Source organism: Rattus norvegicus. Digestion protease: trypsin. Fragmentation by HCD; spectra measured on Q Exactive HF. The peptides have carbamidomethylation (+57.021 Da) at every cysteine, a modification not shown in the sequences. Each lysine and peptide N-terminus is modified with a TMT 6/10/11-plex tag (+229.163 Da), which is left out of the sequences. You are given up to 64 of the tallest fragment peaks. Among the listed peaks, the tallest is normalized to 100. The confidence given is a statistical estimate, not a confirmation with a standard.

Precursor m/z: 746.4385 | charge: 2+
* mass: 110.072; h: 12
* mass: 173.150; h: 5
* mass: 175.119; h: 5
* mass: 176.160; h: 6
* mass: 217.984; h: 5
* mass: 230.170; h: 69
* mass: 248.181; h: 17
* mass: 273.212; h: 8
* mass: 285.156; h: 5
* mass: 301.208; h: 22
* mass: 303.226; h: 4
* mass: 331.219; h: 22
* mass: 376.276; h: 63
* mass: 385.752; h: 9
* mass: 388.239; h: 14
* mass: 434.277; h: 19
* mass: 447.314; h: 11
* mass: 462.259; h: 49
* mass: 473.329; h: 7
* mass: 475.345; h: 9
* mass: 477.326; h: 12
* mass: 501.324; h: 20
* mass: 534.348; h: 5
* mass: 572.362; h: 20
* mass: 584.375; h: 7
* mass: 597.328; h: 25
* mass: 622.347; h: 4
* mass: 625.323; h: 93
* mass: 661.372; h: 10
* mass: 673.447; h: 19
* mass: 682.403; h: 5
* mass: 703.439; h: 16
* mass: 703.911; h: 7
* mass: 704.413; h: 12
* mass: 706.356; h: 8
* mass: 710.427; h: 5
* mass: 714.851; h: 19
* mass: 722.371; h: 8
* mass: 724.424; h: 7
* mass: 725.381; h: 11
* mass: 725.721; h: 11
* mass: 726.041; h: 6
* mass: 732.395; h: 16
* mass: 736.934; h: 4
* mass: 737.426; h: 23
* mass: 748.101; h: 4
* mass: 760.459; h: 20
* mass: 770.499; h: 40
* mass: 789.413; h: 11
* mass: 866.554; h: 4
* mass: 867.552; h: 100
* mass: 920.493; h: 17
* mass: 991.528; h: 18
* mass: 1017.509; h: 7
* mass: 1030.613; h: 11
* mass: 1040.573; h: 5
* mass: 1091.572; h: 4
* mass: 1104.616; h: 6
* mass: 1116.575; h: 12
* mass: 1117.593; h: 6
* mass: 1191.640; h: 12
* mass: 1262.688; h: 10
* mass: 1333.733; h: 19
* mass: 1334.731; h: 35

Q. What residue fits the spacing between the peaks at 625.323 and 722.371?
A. The spacing comes out at 97.048. That corresponds to proline (P), residue mass 97.053.

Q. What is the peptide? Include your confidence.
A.
1. TMYPPPVTK	99%

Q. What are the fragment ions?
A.
376.276: y1
477.326: y2
673.447: y4
770.499: y5
385.752: y5(2+)
867.552: y6
434.277: y6(2+)
1030.613: y7
331.219: b1
462.259: b2
625.323: b3
722.371: b4
303.226: a1
597.328: a3
737.426: parent-H2O(2+)
230.170: tag ion

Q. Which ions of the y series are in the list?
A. y1, y2, y4, y5, y6 and y7.

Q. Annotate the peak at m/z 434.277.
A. m/z 434.277 is due to y6(2+), that is, the last 6 residues (PPPVTK), charge 2+.